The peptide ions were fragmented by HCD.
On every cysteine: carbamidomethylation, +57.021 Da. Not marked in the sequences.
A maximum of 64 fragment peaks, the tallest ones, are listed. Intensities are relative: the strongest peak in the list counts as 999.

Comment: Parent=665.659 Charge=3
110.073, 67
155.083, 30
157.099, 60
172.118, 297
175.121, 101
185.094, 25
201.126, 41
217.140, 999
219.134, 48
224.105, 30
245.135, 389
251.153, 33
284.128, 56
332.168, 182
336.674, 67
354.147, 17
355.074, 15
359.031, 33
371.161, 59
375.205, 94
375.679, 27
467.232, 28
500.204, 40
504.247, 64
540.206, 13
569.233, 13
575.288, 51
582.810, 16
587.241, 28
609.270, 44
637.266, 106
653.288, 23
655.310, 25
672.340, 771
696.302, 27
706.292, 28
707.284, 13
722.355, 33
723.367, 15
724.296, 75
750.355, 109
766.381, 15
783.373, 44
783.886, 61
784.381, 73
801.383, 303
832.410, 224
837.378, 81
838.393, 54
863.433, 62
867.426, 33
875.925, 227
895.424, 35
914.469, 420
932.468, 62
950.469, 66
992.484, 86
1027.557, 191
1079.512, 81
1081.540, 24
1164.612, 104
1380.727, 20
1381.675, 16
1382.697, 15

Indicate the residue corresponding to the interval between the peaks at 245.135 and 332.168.
For a gap of 87.033, the match is serine (S), with residue mass 87.032.

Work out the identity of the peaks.
- y1+ +R, 175.121
- y3+ +AE, 375.205
- y4+ +E, 504.247
- y5+ +A, 575.288
- y6+ +P, 672.340
- y6++, 336.674
- y7+ +E, 801.383
- y8+ +L, 914.469
- y9+ +L, 1027.557
- y10+ +H, 1164.612
- y10++, 582.810
- y14++, 783.886
- y15++ +P, 832.410
- y16++ +S, 875.925
- y17++ +L, 932.468
- b2+ +ML, 245.135
- b3+ +S, 332.168
- y6-NH3+, 655.310
- y7-H2O+, 783.373
- a2+, 217.140
- int(PG), 155.083
- int(SP-CO), 157.099
- int(SP), 185.094
- int(LS), 201.126
- int(HL), 251.153
- int(PGE), 284.128
- int(SEH), 354.147
- int(SPGE), 371.161
- int(SEHL), 467.232
- int(PGESE), 500.204
- int(PGESEH), 637.266
- immonium H, 110.073
- y14++ isotope, 784.381

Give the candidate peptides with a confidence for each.
#1 MLSPGESEHLLEPAEAER: 99%

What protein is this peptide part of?
Tumor necrosis factor receptor superfamily member 10B (TNFRSF10B, O14763), residues 302 to 319.

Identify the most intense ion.
The peak at m/z 217.140 belongs to a2+, i.e. the first 2 residues (ML), charge 1+, minus CO.